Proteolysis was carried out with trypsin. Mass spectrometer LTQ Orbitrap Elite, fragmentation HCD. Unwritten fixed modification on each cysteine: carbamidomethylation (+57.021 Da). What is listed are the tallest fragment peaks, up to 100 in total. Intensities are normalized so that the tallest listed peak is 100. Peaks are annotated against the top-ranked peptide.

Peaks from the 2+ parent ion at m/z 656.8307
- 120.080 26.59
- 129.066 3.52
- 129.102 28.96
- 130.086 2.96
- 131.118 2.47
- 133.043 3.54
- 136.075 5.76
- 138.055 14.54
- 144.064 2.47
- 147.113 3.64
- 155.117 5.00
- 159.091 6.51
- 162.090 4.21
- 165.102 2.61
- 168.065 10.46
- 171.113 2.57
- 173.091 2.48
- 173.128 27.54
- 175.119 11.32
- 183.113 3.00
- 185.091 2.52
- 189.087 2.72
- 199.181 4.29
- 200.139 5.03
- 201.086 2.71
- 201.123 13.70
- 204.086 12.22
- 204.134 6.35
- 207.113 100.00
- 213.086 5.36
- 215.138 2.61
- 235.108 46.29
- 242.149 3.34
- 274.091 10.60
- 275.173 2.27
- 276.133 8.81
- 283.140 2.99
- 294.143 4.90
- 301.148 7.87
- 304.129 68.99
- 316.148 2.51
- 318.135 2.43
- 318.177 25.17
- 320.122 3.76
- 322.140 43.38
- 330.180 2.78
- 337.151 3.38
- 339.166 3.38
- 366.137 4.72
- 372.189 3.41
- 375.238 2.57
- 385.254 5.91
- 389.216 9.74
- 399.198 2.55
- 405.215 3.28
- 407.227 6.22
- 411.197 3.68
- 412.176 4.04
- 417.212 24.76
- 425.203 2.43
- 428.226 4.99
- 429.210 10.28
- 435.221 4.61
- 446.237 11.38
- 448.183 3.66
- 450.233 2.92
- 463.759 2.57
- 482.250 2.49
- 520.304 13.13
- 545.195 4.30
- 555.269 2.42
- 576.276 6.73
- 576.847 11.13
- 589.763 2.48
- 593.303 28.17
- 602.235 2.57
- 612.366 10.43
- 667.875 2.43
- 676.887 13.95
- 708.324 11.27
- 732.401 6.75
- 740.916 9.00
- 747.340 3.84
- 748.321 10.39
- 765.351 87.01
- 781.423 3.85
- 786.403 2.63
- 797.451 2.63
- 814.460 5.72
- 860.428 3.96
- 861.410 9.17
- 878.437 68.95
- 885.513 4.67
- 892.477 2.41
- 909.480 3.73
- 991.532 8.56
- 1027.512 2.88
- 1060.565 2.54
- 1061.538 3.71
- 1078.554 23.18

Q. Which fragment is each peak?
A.
m/z 147.113: y1 +K
m/z 204.134: y2 +G
m/z 318.177: y3 +N
m/z 446.237: y4 +Q
m/z 593.303: y5 +F
m/z 708.324: y6 +D
m/z 765.351: y7 +G
m/z 878.437: y8 +I
m/z 991.532: y9 +I
m/z 1078.554: y10 +S
m/z 235.108: b2 +SF
m/z 322.140: b3 +S
m/z 435.221: b4 +I
m/z 129.102: y1-H2O
m/z 130.086: y1-NH3
m/z 301.148: y3-NH3
m/z 428.226: y4-H2O
m/z 429.210: y4-NH3
m/z 576.276: y5-NH3
m/z 747.340: y7-H2O
m/z 748.321: y7-NH3
m/z 860.428: y8-H2O
m/z 861.410: y8-NH3
m/z 304.129: b3-H2O
m/z 417.212: b4-H2O
m/z 207.113: a2
m/z 294.143: a3
m/z 407.227: a4
m/z 171.113: int IG
m/z 173.128: int SI-CO
m/z 183.113: int SI-H2O
m/z 201.123: int SI
m/z 276.133: int FQ
m/z 320.122: int GDF
m/z 448.183: int GDFQ
m/z 120.080: F immonium

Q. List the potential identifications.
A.
  SFSIIGDFQNGK (prob. 99%)

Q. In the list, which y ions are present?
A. y1, y2, y3, y4, y5, y6, y7, y8, y9 and y10.

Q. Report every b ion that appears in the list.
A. b2, b3 and b4.

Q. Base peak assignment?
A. At m/z 207.113: a2, corresponding to the first 2 residues (SF), charge 1+, minus CO.